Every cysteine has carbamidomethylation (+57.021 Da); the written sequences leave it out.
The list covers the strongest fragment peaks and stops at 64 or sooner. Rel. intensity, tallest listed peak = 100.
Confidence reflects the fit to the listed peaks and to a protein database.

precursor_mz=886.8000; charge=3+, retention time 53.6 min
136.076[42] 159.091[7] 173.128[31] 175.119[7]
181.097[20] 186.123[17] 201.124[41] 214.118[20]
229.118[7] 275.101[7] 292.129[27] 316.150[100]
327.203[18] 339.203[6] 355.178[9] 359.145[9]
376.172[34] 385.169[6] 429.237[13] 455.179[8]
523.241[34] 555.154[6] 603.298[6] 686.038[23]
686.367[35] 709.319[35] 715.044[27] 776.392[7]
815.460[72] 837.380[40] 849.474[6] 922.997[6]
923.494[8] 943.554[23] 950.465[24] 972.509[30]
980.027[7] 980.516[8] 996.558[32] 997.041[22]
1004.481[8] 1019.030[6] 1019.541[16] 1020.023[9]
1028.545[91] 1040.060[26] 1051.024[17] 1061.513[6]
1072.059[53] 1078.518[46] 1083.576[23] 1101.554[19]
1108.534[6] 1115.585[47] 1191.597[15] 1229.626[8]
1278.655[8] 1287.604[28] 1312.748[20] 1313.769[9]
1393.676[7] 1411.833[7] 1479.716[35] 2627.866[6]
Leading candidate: SLDLSSPNM[+15.9949]ANTVNAALKPLETLSR (99%)
PTMs: oxidation on M9; Chemical formula: C112H192N32O40S; Theoretical neutral mass: 2657.3694 Da; Precursor error: +3.3 ppm; Intensity explained: 48%; Bonds covered: 13 of 24; Protein: E3 ubiquitin-protein ligase HUWE1 (HUWE1, Q7Z6Z7); Position in protein: 2231-2255; Species: Homo sapiens; Measured neutral mass: 2657.378 Da; Order taken from the database: S1-L2, A10-T12, N14-L17, P19-S24
What each peak is: 173.13 a_2; 175.12 y_1; 186.12 VN-CO internal; 201.12 b_2; 214.12 VN internal; 229.12 LD internal; 316.15 b_3; 429.24 b_4; 603.30 b_6; 815.46 y_7; 849.47 y_16(2+); 923.00 y_17(2+); 923.49 y_17(2+) 13C; 943.55 y_8; 980.03 y_18(2+); 1019.03 b_20-NH3(2+); 1019.54 y_19-H2O(2+); 1020.02 y_19-NH3(2+); 1028.55 y_19(2+); 1040.06 y_20-CH4SO(2+); 1072.06 y_20(2+); 1083.58 y_21-CH4SO(2+); 1115.59 y_21(2+); 1229.63 y_23(2+); 1312.75 y_12; 1411.83 y_13

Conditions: The sample under study is from Homo sapiens. MS/MS fragmentation: HCD.